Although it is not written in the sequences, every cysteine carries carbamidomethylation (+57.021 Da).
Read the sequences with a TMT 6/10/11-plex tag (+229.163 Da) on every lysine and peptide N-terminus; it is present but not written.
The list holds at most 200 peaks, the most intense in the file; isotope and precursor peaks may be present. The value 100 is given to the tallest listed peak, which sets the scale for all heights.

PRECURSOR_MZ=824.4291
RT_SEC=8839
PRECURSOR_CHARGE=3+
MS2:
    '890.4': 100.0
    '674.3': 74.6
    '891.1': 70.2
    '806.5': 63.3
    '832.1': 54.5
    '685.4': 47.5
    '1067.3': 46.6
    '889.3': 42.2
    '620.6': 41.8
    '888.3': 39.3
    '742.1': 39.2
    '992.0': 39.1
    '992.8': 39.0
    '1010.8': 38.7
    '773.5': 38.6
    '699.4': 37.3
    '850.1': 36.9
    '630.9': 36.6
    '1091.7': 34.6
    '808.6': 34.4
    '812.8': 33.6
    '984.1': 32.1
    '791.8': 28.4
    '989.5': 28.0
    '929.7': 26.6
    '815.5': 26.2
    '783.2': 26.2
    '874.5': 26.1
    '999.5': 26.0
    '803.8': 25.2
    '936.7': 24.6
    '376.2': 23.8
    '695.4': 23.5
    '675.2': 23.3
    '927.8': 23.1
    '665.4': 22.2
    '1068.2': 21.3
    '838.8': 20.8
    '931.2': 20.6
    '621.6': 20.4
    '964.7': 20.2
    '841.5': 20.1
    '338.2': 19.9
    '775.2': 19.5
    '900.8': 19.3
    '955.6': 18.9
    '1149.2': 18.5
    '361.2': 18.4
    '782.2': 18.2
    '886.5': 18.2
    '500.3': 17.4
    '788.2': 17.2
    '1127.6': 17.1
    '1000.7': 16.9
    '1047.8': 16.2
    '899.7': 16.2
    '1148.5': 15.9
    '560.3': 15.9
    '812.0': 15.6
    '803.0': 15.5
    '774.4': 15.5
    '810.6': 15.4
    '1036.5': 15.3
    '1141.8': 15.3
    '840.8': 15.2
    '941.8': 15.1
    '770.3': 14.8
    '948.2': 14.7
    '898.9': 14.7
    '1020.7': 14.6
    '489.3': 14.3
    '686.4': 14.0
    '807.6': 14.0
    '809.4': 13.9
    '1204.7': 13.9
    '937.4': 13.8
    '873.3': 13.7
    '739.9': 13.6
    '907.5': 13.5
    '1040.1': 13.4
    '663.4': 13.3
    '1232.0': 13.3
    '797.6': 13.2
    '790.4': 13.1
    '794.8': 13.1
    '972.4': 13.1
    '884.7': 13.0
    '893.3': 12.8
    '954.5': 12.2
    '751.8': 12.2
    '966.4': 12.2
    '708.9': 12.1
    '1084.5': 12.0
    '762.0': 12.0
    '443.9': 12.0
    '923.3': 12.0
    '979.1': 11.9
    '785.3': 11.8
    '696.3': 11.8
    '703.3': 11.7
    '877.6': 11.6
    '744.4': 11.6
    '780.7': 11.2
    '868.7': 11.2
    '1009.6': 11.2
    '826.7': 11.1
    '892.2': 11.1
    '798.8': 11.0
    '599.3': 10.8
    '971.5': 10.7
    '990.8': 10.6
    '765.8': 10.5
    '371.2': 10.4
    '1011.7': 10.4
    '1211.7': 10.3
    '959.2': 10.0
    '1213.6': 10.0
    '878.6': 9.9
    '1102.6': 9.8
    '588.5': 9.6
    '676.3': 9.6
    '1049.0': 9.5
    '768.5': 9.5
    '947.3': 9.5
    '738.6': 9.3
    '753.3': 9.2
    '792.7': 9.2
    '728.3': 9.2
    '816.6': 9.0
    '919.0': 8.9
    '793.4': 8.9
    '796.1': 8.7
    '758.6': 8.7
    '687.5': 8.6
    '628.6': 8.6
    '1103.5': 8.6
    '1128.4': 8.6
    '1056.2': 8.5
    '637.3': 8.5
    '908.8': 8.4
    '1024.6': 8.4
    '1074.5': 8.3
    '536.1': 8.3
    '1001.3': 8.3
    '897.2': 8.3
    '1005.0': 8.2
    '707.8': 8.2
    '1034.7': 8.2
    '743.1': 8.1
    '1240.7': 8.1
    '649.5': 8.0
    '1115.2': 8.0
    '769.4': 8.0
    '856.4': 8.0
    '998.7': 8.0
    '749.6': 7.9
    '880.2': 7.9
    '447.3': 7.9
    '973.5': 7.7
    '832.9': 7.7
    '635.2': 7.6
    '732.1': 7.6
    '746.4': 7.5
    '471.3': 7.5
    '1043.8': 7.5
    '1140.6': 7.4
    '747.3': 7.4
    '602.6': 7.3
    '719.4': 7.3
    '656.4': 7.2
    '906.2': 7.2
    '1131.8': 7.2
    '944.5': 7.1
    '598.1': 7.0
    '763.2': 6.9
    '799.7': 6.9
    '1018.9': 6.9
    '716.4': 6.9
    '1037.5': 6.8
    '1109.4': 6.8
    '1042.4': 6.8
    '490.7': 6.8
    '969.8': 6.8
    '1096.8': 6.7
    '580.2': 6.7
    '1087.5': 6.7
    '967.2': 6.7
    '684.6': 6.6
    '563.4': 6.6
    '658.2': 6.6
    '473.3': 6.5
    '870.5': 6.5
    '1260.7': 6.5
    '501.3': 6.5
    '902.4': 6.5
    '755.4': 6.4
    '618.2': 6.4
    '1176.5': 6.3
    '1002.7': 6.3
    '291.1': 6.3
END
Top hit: MDPLEAIQLELDTVNAQADR
Posterior probability: 90%
Modifications: only the fixed ones | Molecular formula: C102[13C]4H176N27[15N]O37S | Precursor mass error: +3.2 ppm | Backbone bonds with an ion: 15 of 19 | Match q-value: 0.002 | Protein's organism: Homo sapiens | Observed mass: 2470.265 Da
Ions assigned:
489.3	y_4
560.3	y_5 +A
674.3	y_6 +N
773.5	y_7 +V
874.5	y_8 +T
989.5	y_9 +D
1102.6	y_10 +L
793.4	y_14^2
998.7	y_18^2
815.5	b_5
886.5	b_6 +A
999.5	b_7 +I
1127.6	b_8 +Q
1240.7	b_9 +L
685.4	b_10^2 +E
742.1	b_11^2 +L
850.1	b_13^2 +DT
899.7	b_14^2 +V
992.0	b_16^2 +NA
1091.7	b_18^2 +QA
1149.2	b_19^2 +D
471.3	y_4-H2O
656.4	y_6-H2O
755.4	y_7-H2O
856.4	y_8-H2O
361.2	y_3 or b_1
1056.2	y_19^2 or b_17^2
675.2	y_6 M+1
774.4	y_7 M+1
816.6	b_5 M+1
1000.7	b_7 M+1
1103.5	y_10 M+1
1128.4	b_8 M+1

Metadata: The material is from Homo sapiens. The proteins underwent trypsin digestion. Instrument = Orbitrap Fusion; fragmentation = CID. Fragment tolerance: 0.5 m/z.